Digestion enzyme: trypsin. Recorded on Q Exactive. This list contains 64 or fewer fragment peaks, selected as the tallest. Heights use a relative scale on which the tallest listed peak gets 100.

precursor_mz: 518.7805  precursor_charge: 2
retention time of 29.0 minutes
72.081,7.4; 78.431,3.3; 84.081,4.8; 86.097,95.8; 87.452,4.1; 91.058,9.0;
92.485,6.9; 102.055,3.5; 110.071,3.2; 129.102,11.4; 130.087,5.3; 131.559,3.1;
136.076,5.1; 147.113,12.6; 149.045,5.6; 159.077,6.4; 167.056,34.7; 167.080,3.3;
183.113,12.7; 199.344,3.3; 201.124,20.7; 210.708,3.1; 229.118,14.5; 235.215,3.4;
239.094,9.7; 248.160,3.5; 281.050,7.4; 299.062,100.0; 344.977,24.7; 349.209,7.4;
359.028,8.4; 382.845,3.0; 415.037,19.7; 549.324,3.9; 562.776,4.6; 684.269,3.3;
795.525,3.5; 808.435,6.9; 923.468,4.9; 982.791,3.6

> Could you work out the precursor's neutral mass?
Neutral mass = 2 × (m/z − 1.00728) = 1035.546 Da.

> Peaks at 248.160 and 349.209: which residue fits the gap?
Taking the difference yields 101.049, in agreement with threonine (T), residue mass 101.048.

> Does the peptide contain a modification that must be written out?
No modification to report.

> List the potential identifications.
LDGTTSLTTK, confident

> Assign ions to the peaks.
{"y1": 147.113, "y2": 248.160, "y3": 349.209, "y5": 549.324, "y8": 808.435, "y9": 923.468, "b2": 229.118, "y1-H2O": 129.102, "y1-NH3": 130.087, "a2": 201.124, "immonium K-NH3": 84.081, "immonium L/I": 86.097}

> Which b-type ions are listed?
b2.

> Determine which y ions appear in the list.
y1, y2, y3, y5, y8 and y9.